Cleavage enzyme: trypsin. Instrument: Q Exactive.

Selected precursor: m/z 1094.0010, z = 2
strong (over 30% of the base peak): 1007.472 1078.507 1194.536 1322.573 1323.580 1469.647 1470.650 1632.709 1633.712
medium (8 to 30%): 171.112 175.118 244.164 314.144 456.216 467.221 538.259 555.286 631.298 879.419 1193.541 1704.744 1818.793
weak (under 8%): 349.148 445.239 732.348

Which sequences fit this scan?
VAAQNAYFEDAGAFTGENSPK - very strong

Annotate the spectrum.
y2 = 244.164 | y4 = 445.239 | y6 = 631.298 | y7 = 732.348 | y8 = 879.419 | y10 = 1007.472 | y11 = 1078.507 | y12 = 1193.541 | y13 = 1322.573 | y14 = 1469.647 | y15 = 1632.709 | b2 = 171.112 | b6 = 555.286 | b5-NH3 = 467.221 | b6-NH3 = 538.259 | internal-AQN = 314.144 | internal-NAY = 349.148 | y12+i = 1194.536 | y13+i = 1323.580 | y14+i = 1470.650 | y15+i = 1633.712

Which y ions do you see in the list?
y2, y4, y6, y7, y8, y10, y11, y12, y13, y14 and y15.

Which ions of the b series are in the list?
b2 and b6.

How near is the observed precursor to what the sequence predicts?
That is an error of -1.9 ppm, since the calculated m/z is 1094.0031.

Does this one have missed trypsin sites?
Missed cleavages: none.